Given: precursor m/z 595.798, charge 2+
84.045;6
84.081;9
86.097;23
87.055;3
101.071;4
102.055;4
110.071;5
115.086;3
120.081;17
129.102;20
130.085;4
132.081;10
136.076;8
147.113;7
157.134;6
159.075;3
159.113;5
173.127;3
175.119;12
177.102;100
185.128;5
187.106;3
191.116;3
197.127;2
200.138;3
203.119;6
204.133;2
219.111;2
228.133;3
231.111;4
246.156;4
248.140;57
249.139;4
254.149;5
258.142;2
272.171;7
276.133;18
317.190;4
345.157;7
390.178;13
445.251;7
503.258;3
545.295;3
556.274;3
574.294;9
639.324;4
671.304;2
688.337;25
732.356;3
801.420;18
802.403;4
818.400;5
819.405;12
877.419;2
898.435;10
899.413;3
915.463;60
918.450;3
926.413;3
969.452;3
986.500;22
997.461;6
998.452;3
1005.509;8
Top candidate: [Carbamidomethyl]-FANLNEQAAR, fairly confident
Modifications: carbamidomethylation on the N-terminus | Elemental formula: C50H79N17O17 | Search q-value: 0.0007 | Source protein: Alpha-internexin (INA, Q16352) | Position in protein: 291-300 | Protein's organism: Homo sapiens
Labelled peaks:
84.045;6 <imm(E-H2O)>
84.081;9 <?>
86.097;23 <imm(L/I)>
87.055;3 <imm(N)>
101.071;4 <imm(Q)>
102.055;4 <imm(E)>
110.071;5 <?>
115.086;3 <?>
120.081;17 <imm(F)>
129.102;20 <?>
130.085;4 <?>
132.081;10 <?>
136.076;8 <?>
147.113;7 <?>
157.134;6 <?>
159.075;3 <?>
159.113;5 <?>
173.127;3 <?>
175.119;12 <y1>
177.102;100 <a1>
185.128;5 <?>
187.106;3 <?>
191.116;3 <?>
197.127;2 <?>
200.138;3 <int(NL-CO)>
203.119;6 <?>
204.133;2 <?>
219.111;2 <?>
228.133;3 <int(NL)>
231.111;4 <?>
246.156;4 <y2>
248.140;57 <a2>
249.139;4 <?>
254.149;5 <?>
258.142;2 <?>
272.171;7 <?>
276.133;18 <b2>
317.190;4 <y3>
345.157;7 <?>
390.178;13 <b3>
445.251;7 <y4>
503.258;3 <b4>
545.295;3 <?>
556.274;3 <?>
574.294;9 <y5>
639.324;4 <?>
671.304;2 <y6-NH3>
688.337;25 <y6>
732.356;3 <?>
801.420;18 <y7>
802.403;4 <?>
818.400;5 <?>
819.405;12 <?>
877.419;2 <?>
898.435;10 <y8-NH3>
899.413;3 <?>
915.463;60 <y8>
918.450;3 <?>
926.413;3 <?>
969.452;3 <?>
986.500;22 <y9>
997.461;6 <?>
998.452;3 <?>
1005.509;8 <?>

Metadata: Organism(s): Homo sapiens. Sample conditions: material: medulla oblongata; clinical group: normal. The digestion used trypsin. Run on Q Exactive HF, fragmented with HCD.